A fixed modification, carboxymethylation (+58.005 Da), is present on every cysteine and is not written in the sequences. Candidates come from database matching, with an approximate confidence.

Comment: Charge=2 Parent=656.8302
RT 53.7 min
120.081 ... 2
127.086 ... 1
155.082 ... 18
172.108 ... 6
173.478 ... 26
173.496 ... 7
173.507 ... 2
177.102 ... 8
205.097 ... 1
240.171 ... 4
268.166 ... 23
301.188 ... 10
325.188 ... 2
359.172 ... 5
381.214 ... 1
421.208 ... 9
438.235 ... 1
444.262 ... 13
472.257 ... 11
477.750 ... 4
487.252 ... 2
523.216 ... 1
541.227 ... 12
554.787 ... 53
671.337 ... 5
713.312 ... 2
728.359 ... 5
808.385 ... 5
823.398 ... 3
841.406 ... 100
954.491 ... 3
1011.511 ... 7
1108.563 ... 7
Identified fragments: 301.19 (y3); 487.25 (y5); 671.34 (y7); 728.36 (y8); 841.41 (y9); 421.21 (y9++); 954.49 (y10); 477.75 (y10++); 1011.51 (y11); 1108.56 (y12); 554.79 (y12++); 205.10 (b2); 359.17 (b4); 472.26 (b5); 823.40 (y9-H2O); 177.10 (a2); 444.26 (a5); 127.09 (int PG-CO); 155.08 (int PG); 268.17 (int PGL); 381.21 (int PGLP(ox)); 438.24 (int PGLP(ox)G); 541.23 (int P(ox)GPSGE); 120.08 (imm. F)
Putative peptide: GFPGLP(ox)GPSGEPGK (prob. 90%)
Explained intensity: 85%; Bonds covered: 8 of 13; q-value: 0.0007

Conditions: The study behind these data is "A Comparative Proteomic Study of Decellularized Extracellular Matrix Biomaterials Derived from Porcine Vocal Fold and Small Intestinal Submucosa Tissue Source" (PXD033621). Species: Sus scrofa. The sample: material: vocal fold; treatment: decellularized. Proteins were cut into peptides with trypsin. Spectrometer: Orbitrap Fusion.